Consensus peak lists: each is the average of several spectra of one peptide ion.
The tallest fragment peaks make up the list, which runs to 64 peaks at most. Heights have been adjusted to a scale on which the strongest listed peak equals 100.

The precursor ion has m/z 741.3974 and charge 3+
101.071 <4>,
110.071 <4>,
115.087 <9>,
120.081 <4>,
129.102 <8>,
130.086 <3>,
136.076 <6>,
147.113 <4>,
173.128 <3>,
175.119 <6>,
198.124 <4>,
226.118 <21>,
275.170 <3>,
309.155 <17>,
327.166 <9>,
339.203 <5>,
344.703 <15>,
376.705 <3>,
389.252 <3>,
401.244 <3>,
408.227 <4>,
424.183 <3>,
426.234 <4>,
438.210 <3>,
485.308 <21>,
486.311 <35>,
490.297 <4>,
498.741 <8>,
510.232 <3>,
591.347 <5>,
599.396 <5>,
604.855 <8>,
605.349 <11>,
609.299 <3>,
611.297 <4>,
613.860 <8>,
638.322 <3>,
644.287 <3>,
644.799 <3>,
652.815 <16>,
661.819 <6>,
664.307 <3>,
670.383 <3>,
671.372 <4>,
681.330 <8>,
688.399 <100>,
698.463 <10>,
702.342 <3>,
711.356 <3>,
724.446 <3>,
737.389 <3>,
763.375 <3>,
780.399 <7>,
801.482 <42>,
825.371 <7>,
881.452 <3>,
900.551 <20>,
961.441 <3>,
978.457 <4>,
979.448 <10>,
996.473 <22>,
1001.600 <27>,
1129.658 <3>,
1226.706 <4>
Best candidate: KHES[Carbamyl]GVVTDPQTVLPTTTLR
Posterior probability: 0.99
Lower-ranked matches: none found
PTMs: carbamylation on S4; Calculated monoisotopic mass: 2221.1703 Da; Intensity explained: 73%; Cleavages seen: 13 of 19; From protein: Inosine-5'-monophosphate dehydrogenase (guaB, P0ADG7); Residues the ladder does not order: K1-V6, T18-L19
Fragment matches: y1 175.119 | y3 389.252 | y4 490.297 | y5 591.347 | y6 688.399 | y6++ 344.703 | y7 801.482 | y7++ 401.244 | y8 900.551 | y9 1001.600 | y10 1129.658 | y11 1226.706 | y11++ 613.860 | y12++ 671.372 | b6 681.330 | b7 780.399 | b8 881.452 | b9 996.473 | b9++ 498.741 | b11++ 611.297 | b12++ 661.819 | b13++ 711.356 | y6-H2O 670.383 | y11-H2O++ 604.855 | y11-NH3++ 605.349 | b6-NH3 664.307 | b7-NH3 763.375 | b9-H2O 978.457 | b9-NH3 979.448 | b12-H2O++ 652.815 | b13-H2O++ 702.342 | internal-PQ-CO 198.124 | internal-PQ 226.118 | internal-PQT-H2O 309.155 | internal-PQT 327.166 | internal-PQTV 426.234 | imm. Q 101.071 | imm. H 110.071

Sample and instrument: Species of origin: Escherichia coli. Fragmentation used: HCD.